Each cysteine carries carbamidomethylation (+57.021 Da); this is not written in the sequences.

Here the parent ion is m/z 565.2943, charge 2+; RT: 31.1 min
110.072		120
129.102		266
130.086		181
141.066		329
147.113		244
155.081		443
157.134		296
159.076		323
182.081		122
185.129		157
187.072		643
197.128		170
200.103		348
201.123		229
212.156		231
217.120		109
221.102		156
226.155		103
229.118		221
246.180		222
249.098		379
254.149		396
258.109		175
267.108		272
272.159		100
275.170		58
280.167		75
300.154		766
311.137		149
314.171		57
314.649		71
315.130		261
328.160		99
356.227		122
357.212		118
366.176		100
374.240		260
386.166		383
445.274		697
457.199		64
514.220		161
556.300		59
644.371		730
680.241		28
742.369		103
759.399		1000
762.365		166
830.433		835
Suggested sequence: ADLADAQAQVK
ID confidence: secure
PTMs: none
Molecular formula: C47H80N14O18
Calculated mass: 1128.5775 Da
Precursor error: -3.1 ppm
Matched intensity: 70%
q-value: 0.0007
Protein match: ATP synthase subunit b (atpF, S7XTR9)
Observed mass: 1128.574 Da
Matched peaks: [(129.102, "y1-H2O"), (130.086, "y1-NH3"), (147.113, "y1"), (157.134, "int. LA-CO"), (159.076, "a2"), (185.129, "int. LA"), (187.072, "b2"), (200.103, "int. AQ"), (201.123, "int. DL-CO"), (229.118, "int. DL"), (246.180, "y2"), (258.109, "int. ADA"), (272.159, "a3"), (300.154, "b3"), (314.171, "y6-NH3++"), (315.130, "int. DAQ"), (328.160, "int. QAQ"), (356.227, "y3-H2O"), (357.212, "y3-NH3"), (374.240, "y3"), (386.166, "int. ADAQ"), (445.274, "y4"), (644.371, "y6"), (742.369, "y7-NH3"), (759.399, "y7"), (830.433, "y8")]

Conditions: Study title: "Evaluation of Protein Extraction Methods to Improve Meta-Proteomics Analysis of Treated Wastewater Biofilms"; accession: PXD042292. Protease: trypsin. The peptides were measured on Q Exactive HF.